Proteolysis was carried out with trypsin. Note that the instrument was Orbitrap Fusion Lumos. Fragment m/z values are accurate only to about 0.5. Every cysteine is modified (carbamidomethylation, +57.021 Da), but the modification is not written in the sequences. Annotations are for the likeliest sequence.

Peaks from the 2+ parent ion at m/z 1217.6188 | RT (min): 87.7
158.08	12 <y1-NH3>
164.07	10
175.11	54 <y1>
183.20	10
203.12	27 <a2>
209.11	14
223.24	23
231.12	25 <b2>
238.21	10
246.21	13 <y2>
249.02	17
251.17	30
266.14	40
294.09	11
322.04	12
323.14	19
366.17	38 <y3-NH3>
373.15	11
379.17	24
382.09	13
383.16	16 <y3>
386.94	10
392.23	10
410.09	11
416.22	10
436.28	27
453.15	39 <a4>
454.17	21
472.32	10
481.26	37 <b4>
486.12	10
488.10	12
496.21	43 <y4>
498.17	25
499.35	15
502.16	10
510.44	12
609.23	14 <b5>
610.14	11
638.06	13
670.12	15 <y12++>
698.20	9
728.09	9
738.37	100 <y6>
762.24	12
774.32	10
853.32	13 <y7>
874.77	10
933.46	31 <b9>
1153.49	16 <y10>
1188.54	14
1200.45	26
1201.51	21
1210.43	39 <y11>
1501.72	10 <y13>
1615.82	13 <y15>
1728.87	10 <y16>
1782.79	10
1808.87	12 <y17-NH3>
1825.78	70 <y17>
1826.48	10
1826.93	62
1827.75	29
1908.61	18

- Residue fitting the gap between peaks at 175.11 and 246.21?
  The difference is 71.10, which corresponds to alanine (A), residue mass 71.04.

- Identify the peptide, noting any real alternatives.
  1. VMIHQPLGGYQGQATDIEIHAR: 0.99